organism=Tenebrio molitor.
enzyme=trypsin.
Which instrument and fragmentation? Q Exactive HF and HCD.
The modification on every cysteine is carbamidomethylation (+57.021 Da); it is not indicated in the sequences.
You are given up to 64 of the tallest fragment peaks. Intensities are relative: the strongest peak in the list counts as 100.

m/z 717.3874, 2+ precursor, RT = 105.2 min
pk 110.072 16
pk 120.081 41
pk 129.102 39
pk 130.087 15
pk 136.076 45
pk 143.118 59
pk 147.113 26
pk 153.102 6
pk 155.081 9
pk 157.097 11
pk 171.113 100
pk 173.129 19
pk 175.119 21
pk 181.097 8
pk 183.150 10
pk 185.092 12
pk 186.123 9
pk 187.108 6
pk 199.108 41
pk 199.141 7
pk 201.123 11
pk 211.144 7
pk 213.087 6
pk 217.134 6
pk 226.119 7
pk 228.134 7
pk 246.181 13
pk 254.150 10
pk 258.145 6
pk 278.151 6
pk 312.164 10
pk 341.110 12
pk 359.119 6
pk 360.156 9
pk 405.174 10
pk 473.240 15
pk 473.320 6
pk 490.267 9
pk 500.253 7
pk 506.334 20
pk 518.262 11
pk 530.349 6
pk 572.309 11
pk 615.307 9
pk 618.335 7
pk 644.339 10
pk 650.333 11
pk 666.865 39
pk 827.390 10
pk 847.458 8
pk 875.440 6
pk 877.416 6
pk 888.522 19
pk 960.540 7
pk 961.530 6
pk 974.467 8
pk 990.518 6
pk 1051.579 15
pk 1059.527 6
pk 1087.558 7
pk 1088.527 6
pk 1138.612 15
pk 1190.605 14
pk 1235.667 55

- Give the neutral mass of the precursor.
  1432.760 Da = 2 × (m/z − 1.00728).

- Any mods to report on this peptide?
  No, none.

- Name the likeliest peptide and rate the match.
  TPPSYGIPDFLVK, almost certain

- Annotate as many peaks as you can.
  147.113	y1
246.181	y2
506.334	y4
888.522	y8
1051.579	y9
1138.612	y10
1235.667	y11
618.335	y11^2
666.865	y12^2
199.108	b2
129.102	y1-H2O
130.087	y1-NH3
181.097	b2-H2O
278.151	b3-H2O
171.113	a2
157.097	internal-PS-CO
183.150	internal-IP-CO
185.092	internal-PS
211.144	internal-IP
213.087	internal-PD
360.156	internal-PDF
405.174	internal-PSYG
473.240	internal-IPDF
518.262	internal-PSYGI
572.309	internal-PDFLV
120.081	immonium F
136.076	immonium Y

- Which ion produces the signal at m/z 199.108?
  m/z 199.108: b2, the first 2 residues (TP), charge 1+.